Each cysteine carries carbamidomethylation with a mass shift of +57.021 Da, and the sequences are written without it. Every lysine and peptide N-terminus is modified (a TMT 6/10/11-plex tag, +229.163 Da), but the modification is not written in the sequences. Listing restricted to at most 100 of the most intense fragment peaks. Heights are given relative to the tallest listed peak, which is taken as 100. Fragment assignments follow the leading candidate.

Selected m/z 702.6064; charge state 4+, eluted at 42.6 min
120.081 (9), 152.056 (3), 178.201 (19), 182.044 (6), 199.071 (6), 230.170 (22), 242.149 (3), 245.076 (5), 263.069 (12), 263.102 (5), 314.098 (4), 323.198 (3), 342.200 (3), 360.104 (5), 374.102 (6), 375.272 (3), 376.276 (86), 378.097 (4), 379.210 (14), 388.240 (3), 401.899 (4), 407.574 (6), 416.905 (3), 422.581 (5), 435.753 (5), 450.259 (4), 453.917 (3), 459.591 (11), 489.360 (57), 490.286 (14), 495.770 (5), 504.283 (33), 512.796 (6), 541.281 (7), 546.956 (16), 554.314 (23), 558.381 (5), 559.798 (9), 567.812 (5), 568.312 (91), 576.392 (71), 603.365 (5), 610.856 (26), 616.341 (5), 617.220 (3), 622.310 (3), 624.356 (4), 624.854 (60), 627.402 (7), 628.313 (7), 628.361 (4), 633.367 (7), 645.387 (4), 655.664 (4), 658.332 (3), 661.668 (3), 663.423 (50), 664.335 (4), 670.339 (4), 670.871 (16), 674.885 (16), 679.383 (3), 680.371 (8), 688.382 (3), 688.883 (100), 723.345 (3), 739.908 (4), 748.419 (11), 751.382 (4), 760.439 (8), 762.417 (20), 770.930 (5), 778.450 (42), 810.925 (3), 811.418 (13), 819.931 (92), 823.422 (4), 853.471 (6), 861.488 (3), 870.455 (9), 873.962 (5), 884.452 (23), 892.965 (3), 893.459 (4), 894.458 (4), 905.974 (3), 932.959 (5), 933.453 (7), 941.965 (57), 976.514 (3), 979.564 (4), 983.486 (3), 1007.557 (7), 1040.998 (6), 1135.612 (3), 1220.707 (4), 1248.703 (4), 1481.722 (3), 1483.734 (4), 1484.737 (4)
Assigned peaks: 120.081 F immonium, 230.170 whole tag, 242.149 int(QI), 245.076 int(DE), 263.069 int(DM[Oxidation]), 263.102 int(FD), 323.198 b4++, 360.104 int(DED), 376.276 y1, 378.097 int(DM[Oxidation]D), 379.210 b8+++, 388.240 b2, 416.905 b9+++, 435.753 b6++, 459.591 b10+++, 489.360 y2, 495.770 b7-NH3++, 504.283 b7++, 546.956 b12+++, 558.381 y3-H2O, 559.798 b8-NH3++, 568.312 b8++, 576.392 y3, 616.341 b9-NH3++, 624.854 b9++, 628.313 b14+++, 628.361 b4-NH3, 645.387 b4, 663.423 y4, 680.371 b10-NH3++, 688.883 b10++, 760.439 y5-H2O, 762.417 b11++, 778.450 y5, 810.925 b12-H2O++, 811.418 b12-NH3++, 819.931 b12++, 853.471 b6-NH3, 861.488 y6-CH4SO, 884.452 b13++, 932.959 b14-H2O++, 933.453 b14-NH3++, 941.965 b14++, 976.514 y7-CH4SO, 979.564 a7, 1007.557 b7, 1135.612 b8, 1220.707 a9, 1248.703 b9
Assignment: ASTRPQHQIQFDEDM[Oxidation]DSSLK (0.99)
Mods: oxidation on M15 | Molecular formula: C113[13C]8H193N31[15N]2O41S | Calculated mass: 2806.3962 Da | Share of listed intensity explained: 76% | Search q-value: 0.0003 | Protein: Small ribosomal subunit protein mS31 (Mrps31, Q61733) | Residues: 207-226 | Protein's organism: Mus musculus | Observed mass: 2806.396 Da

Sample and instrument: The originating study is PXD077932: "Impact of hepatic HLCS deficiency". The sample material stems from Mus musculus. Experimental condition: run type: fraction series; material: liver; genotype: Hlcs floxed; time: 24 h fasted; tmt mix: eGFP-injected control and iCre-injected Hlcs liver knockout; fraction: 18. The proteins underwent trypsin digestion. The fragmentation method was HCD, and the measurements were made on Orbitrap Fusion Lumos.